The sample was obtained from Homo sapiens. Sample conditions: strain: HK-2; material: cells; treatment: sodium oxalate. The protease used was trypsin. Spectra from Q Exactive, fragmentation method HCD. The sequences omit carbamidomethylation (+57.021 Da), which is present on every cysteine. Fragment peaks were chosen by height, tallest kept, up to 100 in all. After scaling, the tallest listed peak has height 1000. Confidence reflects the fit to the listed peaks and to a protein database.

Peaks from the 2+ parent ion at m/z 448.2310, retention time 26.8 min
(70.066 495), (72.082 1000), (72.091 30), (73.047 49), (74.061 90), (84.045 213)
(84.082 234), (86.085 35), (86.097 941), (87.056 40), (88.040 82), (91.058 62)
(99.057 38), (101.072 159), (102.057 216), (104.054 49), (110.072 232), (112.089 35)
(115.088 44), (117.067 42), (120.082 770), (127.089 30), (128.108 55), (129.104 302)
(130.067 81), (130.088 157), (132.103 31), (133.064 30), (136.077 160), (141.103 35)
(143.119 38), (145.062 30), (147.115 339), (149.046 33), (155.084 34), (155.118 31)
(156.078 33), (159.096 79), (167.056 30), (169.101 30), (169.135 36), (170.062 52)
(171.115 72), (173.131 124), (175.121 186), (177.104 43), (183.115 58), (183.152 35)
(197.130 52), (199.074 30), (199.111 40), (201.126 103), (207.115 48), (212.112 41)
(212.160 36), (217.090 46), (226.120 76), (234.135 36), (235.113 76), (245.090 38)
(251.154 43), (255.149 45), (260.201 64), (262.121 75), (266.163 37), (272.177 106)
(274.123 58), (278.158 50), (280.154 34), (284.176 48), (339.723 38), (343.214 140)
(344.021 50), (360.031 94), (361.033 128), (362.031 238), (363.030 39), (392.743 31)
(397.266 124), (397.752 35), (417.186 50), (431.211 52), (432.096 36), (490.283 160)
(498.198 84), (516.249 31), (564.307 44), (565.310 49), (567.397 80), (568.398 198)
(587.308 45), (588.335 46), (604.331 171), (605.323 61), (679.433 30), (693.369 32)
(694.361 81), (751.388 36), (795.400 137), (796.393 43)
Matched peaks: 175.12 y1 +R | 272.18 y2 +P | 343.21 y3 +A | 490.28 y4 +F | 604.33 y5 +N | 751.39 y6 +F | 145.06 b2 +GS | 255.15 y2-NH3 | 587.31 y5-NH3 | 274.12 b3-H2O | 117.07 a2 | 70.07 imm. P | 87.06 imm. N | 112.09 imm. R-NH3 | 120.08 imm. F
Candidate: GSFNFAPR (highly likely, 90%)
Theoretical neutral mass: 894.4348 Da; Precursor mass error: +14.1 ppm; Bonds covered: 6 of 7; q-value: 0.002; From protein: Supervillin (SVIL, O95425); Protein's organism: Homo sapiens; Measured neutral mass: 894.447 Da; Specificity: one end was not made by the enzyme; Residues the ladder does not order: G1-S2